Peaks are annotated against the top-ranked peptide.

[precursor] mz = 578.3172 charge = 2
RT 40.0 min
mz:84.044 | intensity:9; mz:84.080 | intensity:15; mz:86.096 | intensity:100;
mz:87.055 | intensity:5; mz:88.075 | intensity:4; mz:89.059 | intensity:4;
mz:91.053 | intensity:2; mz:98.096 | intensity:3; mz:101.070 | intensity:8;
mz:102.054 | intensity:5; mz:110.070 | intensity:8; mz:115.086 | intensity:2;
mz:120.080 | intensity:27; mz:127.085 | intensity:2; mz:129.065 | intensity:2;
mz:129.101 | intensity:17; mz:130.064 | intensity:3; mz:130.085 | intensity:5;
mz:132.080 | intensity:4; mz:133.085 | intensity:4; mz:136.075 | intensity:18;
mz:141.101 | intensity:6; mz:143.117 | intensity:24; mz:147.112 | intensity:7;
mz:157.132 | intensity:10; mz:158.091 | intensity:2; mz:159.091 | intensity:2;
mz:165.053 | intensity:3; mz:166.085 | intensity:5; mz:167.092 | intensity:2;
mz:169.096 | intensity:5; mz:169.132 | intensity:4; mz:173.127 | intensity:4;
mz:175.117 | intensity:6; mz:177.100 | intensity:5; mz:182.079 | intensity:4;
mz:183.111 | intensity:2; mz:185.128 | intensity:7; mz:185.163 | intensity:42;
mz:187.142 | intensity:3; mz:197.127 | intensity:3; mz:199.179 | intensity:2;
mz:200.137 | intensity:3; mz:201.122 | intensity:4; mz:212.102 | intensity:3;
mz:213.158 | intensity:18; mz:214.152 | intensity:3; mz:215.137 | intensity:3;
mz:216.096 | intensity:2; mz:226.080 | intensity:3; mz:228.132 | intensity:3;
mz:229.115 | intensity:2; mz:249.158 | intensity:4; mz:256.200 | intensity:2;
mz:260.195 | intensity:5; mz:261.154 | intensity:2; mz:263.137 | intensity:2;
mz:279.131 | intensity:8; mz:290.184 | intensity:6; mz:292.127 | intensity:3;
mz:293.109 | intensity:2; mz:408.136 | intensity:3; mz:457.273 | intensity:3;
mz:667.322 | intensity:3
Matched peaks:
147.112,y(1) +K
260.195,y(2) +I
667.322,y(5) +YED
213.158,b(2) +LV
129.101,y(1)-H2O
130.085,y(1)-NH3
185.163,a(2)
84.044,immonium E-H2O
84.080,immonium K-NH3
86.096,immonium L/I
102.054,immonium E
136.075,immonium Y
Sequences that fit:
- LVLYYEDIK (25%)

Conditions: The digesting enzyme was trypsin. Fragmentation = HCD.